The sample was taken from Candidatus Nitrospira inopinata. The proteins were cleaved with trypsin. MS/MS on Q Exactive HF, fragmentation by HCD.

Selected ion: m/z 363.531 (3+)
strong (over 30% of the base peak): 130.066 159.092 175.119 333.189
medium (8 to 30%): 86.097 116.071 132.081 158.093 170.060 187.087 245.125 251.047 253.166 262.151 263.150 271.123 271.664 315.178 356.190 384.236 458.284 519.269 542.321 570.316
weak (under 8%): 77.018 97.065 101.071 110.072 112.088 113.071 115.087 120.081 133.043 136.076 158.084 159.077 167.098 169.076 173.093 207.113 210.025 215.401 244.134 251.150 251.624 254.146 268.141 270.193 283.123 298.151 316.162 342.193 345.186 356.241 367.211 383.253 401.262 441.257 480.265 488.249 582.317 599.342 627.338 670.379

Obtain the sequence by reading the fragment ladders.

Neutral mass 1087.571 Da (precursor m/z 363.531, 3+).

y-ion series, C-terminus onward, starting at 19.018 (water plus a proton):
y1 175.119: +156.101 = R
y2 262.151: +87.032 = S
y3 333.189: +71.038 = A
y4 519.269: +186.080 = W
Between the last y ion and the whole peptide (MH+): 569.31 = an unresolved gap

b ladder from the N-terminus, baseline proton = 1.007:
b2 270.193: +269.186 = a gap consistent with L/I + R
b3 384.236: +114.043 = N
b4 570.316: +186.080 = W

So far the sequence reads [269.186 Da]NWWASR, with masses in place of the unread parts.

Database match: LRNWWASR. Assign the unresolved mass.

Gap 269.186 -> LR (269.185)
Peptide mass: 1087.568 Da (calculated).

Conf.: 99%
Peaks accounted for: y1 175.12, y2 262.15, y3 333.19, y3++ 167.10, y4 519.27, y7++ 488.25, b2 270.19, b3 384.24, b4 570.32, y1-NH3 158.09, y2-NH3 245.13, y3-H2O 315.18, y3-NH3 316.16, y4-NH3++ 251.62, b2-NH3 253.17, b3-NH3 367.21, a3 356.24, a4 542.32, internal AS 159.08, immonium L/I 86.10, immonium R-NH3 112.09, immonium W 159.09